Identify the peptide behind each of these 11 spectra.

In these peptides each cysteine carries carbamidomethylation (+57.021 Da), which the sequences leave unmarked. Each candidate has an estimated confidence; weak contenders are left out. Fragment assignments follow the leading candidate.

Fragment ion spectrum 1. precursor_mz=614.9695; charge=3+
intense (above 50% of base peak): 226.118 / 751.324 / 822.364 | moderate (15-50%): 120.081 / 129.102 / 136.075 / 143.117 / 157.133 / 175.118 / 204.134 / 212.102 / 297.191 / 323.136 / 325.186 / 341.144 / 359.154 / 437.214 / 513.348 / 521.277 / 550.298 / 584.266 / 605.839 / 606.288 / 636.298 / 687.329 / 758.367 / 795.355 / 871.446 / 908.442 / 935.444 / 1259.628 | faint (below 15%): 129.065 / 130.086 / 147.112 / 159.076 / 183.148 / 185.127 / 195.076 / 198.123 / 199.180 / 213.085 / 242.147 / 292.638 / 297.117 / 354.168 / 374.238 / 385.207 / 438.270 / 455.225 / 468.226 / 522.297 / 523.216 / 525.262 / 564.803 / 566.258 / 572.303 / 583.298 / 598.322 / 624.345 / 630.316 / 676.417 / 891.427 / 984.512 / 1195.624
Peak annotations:
  147.112 y1+
  204.134 y2+
  374.238 y4+
  521.277 y5+
  636.298 y6+
  751.324 y7+
  822.364 y8+
  935.444 y9+
  468.226 y9++
  1259.628 y13+
  630.316 y13++
  359.154 b3+
  584.266 b5+
  795.355 b8+
  908.442 b9+
  129.102 y1-H2O+
  130.086 y1-NH3+
  572.303 y6-CH4SO+
  687.329 y7-CH4SO+
  758.367 y8-CH4SO+
  871.446 y9-CH4SO+
  1195.624 y13-CH4SO+
  213.085 b2-H2O+
  341.144 b3-H2O+
  566.258 b5-H2O+
  891.427 b9-NH3+
  157.133 internal-LA-CO
  185.127 internal-LA
  198.123 internal-QP-CO
  212.102 internal-PGG
  226.118 internal-QP
  325.186 internal-PGGI
  437.214 internal-PQPGG
  438.270 internal-PGGIL
  455.225 internal-TQPQ
  550.298 internal-PQPGGI
Peptide call: ETQPQPGGILADDM(+15.99)GLGK (0.99)

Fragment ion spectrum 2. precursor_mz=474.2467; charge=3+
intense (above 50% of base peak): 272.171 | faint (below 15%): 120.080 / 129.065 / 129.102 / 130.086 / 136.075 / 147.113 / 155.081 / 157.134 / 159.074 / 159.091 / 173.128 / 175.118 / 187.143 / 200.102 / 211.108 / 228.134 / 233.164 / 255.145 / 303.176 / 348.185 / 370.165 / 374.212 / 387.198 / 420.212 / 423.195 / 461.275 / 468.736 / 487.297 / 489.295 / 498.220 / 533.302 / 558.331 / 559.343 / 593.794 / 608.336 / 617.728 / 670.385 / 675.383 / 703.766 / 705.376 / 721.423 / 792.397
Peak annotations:
  175.118 y1+
  303.176 y3+
  374.212 y4+
  487.297 y5+
  558.331 y6+
  792.397 y8+
  129.065 b2+
  200.102 b3+
Peptide call: AGAGSATLSM(+15.99)ALAGAR (0.99)

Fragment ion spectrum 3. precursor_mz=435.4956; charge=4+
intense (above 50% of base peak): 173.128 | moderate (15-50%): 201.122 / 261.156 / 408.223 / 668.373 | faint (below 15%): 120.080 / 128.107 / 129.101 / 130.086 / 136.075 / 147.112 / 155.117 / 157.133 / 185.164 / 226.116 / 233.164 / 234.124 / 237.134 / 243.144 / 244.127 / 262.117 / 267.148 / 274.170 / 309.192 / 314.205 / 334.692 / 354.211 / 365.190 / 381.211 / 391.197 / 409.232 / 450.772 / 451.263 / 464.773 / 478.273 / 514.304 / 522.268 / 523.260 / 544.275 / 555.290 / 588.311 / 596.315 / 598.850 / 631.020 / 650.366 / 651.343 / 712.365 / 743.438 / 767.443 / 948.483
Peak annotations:
  147.112 y1+
  381.211 y3+
  544.275 y4+
  712.365 y6+
  948.483 y8+
  588.311 y10++
  354.211 b4+
  451.263 b5+
  464.773 b9++
  514.304 b10++
  129.101 y1-H2O+
  130.086 y1-NH3+
  120.080 Imm-F
  136.075 Imm-Y
Peptide call: KGPAPLNLHVPAYSFK (0.90)

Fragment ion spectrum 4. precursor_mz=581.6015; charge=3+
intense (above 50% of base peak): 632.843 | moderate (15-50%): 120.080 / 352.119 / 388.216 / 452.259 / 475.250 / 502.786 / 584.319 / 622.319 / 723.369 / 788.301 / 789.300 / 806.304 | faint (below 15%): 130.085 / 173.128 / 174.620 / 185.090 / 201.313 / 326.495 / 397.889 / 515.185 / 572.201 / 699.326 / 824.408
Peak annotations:
  388.216 y4+
  475.250 y5+
  622.319 y6+
  723.369 y7+
  824.408 y8+
  352.119 b3+
  515.185 b4+
  572.201 b5+
  806.304 b7+
  130.085 y1-NH3+
  788.301 b7-H2O+
  185.090 internal-SP
  120.080 Imm-F
Peptide call: (+42.01)-GDHYGFSLTTFSPSGK (0.90)

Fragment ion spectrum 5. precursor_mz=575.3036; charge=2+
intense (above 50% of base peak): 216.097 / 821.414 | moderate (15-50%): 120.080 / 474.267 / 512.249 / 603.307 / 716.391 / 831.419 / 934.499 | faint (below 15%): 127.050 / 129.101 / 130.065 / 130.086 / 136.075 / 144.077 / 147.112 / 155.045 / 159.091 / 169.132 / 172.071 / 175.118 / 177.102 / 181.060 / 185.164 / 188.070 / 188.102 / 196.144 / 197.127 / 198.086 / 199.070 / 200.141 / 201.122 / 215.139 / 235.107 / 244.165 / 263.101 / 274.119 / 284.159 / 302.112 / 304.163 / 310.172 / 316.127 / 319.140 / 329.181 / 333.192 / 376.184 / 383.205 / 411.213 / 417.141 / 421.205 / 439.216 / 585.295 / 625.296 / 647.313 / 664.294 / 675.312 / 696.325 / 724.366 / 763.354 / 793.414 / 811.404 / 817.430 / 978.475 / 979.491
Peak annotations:
  147.112 y1+
  310.172 y2+
  439.216 y3+
  625.296 y4+
  724.366 y5+
  821.414 y6+
  411.213 y6++
  934.499 y7+
  216.097 b2+
  329.181 b3+
  129.101 y1-H2O+
  130.086 y1-NH3+
  421.205 y3-H2O+
  198.086 b2-H2O+
  199.070 b2-NH3+
  188.102 a2+
  169.132 internal-PV-CO
  197.127 internal-PV
  316.127 internal-WE
  383.205 internal-PVW
  512.249 internal-PVWE
  675.312 internal-PVWEY
  136.075 Imm-Y
  159.091 Imm-W
Peptide call: SQLPVWEYK (0.90)

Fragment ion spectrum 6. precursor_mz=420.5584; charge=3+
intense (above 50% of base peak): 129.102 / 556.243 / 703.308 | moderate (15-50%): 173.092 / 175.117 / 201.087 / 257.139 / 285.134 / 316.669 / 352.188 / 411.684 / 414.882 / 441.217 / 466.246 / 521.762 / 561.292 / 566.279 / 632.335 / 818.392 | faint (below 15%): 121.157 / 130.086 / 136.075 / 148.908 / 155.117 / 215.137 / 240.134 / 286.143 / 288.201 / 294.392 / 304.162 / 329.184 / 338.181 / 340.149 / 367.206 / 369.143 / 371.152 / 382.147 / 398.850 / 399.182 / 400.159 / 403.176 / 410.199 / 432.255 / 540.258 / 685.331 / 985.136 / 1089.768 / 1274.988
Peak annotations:
  175.117 y1+
  304.162 y2+
  432.255 y3+
  561.292 y4+
  632.335 y5+
  316.669 y5++
  352.188 y6++
  818.392 y7+
  466.246 y8++
  566.279 y10++
  329.184 b3+
  286.143 y2-H2O+
  521.762 y9-H2O++
  540.258 b5-NH3+
  414.882 p-NH3+++
Peptide call: KAEIDAAEKER (0.99)

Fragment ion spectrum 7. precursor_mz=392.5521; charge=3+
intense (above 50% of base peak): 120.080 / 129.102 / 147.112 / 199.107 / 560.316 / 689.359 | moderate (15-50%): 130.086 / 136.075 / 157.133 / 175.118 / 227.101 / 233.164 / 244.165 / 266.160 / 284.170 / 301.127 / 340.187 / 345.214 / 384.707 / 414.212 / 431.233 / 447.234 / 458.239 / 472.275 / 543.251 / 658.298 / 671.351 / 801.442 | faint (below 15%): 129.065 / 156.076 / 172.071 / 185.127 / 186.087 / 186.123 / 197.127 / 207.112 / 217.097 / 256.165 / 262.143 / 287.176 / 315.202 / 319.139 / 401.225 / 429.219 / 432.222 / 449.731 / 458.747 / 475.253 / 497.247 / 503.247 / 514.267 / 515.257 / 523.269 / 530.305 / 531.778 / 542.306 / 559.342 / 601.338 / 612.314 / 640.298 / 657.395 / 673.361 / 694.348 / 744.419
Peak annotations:
  147.112 y1+
  472.275 y4+
  657.395 y6+
  744.419 y7+
  801.442 y8+
  401.225 y8++
  531.778 y10++
  432.222 b4+
  129.102 y1-H2O+
  130.086 y1-NH3+
  449.731 y9-NH3++
  523.269 y10-NH3++
  414.212 b4-H2O+
  233.164 a2+
  319.139 internal-FNG
  120.080 Imm-F
Peptide call: IFNGSGKPIDK (0.99)

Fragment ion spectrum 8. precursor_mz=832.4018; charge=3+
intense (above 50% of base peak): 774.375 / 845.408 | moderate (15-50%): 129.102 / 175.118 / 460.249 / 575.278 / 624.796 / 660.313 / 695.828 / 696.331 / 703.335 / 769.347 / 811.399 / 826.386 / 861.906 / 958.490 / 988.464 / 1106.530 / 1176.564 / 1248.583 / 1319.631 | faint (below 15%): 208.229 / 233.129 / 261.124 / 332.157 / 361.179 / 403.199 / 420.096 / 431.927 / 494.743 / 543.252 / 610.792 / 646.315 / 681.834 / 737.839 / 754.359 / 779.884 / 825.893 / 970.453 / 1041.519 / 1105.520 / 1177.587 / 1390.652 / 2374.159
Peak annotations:
  175.118 y1+
  361.179 y3+
  460.249 y4+
  575.278 y5+
  703.335 y6+
  774.375 y7+
  845.408 y8+
  958.490 y9+
  1105.520 y10+
  1176.564 y11+
  754.359 y14++
  988.464 b9+
  494.743 b9++
  1248.583 b11+
  624.796 b11++
  1319.631 b12+
  660.313 b12++
  1390.652 b13+
  695.828 b13++
  769.347 b14++
  825.893 b15++
  970.453 b9-H2O+
  826.386 p-H2O+++
  233.129 internal-PY-CO
  261.124 internal-PY
  332.157 internal-PYA
  403.199 internal-PYAA
  696.331 b13++ isotope
Peptide call: VKADRDESSPYAAM(+15.99)LAAQDVADR (0.98)

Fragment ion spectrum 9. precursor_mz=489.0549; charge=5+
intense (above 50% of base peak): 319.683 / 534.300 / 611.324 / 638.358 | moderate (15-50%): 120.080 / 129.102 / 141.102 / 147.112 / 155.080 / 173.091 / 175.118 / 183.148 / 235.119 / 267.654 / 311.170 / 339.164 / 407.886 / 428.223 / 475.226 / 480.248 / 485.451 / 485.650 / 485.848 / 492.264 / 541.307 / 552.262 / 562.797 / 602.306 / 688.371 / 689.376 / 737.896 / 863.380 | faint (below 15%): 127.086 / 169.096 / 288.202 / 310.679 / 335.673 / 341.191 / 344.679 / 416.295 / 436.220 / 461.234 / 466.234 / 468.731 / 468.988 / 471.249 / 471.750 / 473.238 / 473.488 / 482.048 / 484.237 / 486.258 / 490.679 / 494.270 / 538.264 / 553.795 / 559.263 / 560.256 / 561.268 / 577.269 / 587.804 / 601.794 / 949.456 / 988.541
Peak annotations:
  175.118 y1+
  534.300 y4+
  267.654 y4++
  494.270 y8++
  562.797 y9++
  611.324 y10++
  407.886 y10+++
  689.376 y12++
  737.896 y13++
  492.264 y13+++
  484.237 b9++
  561.268 b11++
  553.795 y9-H2O++
  577.269 b5-H2O+
  949.456 b9-H2O+
  475.226 b9-H2O++
  552.262 b11-H2O++
  601.794 b12-H2O++
  173.091 a2+
  485.451 p-H2O^5
  485.650 p-NH3^5
  127.086 internal-GP-CO
  141.102 internal-PA-CO
  155.080 internal-GP
  169.096 internal-PA
  235.119 internal-PH
  560.256 internal-PHSHT
  120.080 Imm-F
  485.848 p-NH3^5 isotope
Peptide call: EAEKHFGPAPGVPHSHTKPYVR (0.90)

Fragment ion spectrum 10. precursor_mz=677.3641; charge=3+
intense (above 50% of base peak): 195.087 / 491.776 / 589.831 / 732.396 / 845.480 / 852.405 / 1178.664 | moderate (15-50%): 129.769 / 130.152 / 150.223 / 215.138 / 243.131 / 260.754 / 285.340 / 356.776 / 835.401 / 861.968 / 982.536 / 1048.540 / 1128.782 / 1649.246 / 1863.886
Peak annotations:
  732.396 y6+
  845.480 y7+
  982.536 y8+
  491.776 y8++
  1178.664 y10+
  589.831 y10++
  861.968 y16++
  195.087 b2+
  852.405 b9+
  1048.540 b11+
  215.138 internal-TI
Peptide call: HGIGTDASIPVHINTITQR (0.90)

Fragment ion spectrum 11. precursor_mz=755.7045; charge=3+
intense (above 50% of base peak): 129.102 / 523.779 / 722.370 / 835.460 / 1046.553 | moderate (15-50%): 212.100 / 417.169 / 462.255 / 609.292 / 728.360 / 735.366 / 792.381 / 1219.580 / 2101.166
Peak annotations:
  462.255 y4+
  609.292 y5+
  722.370 y6+
  835.460 y7+
  1046.553 y9+
  523.779 y9++
  735.366 b5+
  792.381 b6+
  129.102 y1-H2O+
  728.360 y14-H2O++
Peptide call: KIWCFGPDGTGPNLLM(+15.99)DVTK (0.90)

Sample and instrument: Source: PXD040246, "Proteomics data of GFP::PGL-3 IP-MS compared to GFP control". Sample source (organism): Caenorhabditis elegans. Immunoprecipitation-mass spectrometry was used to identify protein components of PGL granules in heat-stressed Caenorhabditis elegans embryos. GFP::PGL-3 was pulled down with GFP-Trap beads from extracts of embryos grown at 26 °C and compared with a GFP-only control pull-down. Sample details: material: embryos; treatment: heat stress (26 °C); extract: GFP-Trap immunoprecipitation. Enzyme used for proteolysis: trypsin. For these measurements the instrument was Orbitrap Exploris 480 and fragmentation was done by HCD.